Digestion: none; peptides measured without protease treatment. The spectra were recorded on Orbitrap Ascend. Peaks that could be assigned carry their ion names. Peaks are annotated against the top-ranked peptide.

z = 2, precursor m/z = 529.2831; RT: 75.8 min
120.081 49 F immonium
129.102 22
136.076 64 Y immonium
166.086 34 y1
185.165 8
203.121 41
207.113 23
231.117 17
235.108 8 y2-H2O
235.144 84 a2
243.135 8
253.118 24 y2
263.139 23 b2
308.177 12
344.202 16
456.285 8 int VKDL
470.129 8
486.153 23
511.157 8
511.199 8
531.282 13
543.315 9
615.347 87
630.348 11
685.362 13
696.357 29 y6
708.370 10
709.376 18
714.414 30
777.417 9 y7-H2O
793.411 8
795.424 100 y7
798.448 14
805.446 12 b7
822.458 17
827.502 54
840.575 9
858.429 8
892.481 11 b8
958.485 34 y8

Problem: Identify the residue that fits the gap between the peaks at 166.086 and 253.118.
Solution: Taking the difference yields 87.032, in agreement with serine (S), residue mass 87.032.

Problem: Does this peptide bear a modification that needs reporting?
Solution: Modifications to report: none.

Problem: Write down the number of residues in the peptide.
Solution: 9 residues.

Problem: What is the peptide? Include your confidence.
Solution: VYVKDLSSF, probability 0.99

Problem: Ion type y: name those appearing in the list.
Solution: y1, y2, y6, y7 and y8.

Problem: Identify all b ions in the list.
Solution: b2, b7 and b8.

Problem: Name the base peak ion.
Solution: m/z 795.424 is assigned as y7, that is, the last 7 residues (VKDLSSF), charge 1+.

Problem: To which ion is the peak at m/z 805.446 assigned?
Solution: m/z 805.446 is assigned as b7, that is, the first 7 residues (VYVKDLS), charge 1+.